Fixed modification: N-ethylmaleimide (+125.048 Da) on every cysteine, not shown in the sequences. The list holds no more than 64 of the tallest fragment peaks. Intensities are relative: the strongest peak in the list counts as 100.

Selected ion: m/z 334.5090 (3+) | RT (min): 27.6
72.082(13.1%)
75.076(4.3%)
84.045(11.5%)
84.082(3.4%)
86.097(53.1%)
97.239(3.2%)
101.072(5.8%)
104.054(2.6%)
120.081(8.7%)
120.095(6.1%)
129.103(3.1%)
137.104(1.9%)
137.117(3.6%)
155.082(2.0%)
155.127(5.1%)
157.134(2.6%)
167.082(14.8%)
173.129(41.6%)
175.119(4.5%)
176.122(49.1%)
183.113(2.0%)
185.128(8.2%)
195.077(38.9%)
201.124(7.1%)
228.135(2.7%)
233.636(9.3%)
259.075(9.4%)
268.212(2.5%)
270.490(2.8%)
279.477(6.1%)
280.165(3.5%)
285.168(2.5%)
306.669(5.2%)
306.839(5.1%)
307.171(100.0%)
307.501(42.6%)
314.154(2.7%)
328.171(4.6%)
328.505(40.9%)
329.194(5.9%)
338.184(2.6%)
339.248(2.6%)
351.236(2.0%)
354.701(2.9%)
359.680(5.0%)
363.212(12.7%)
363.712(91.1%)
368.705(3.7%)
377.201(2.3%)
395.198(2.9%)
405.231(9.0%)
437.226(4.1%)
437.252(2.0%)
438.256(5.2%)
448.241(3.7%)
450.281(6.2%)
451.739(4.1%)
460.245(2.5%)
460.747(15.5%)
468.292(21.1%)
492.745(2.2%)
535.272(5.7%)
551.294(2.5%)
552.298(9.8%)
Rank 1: unassigned
Measured neutral mass: 1000.505 Da

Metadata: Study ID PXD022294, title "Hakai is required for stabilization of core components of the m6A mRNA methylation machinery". The sample was obtained from Drosophila melanogaster. Recorded for this sample: strain: S2R+; material: cells; silac mix: Hakai knockdown (heavy) vs lacZ control knockdown (light), forward. The peptides come from proteins digested with trypsin. The peptide ions were fragmented by HCD; the mass spectrometer was Q Exactive Plus.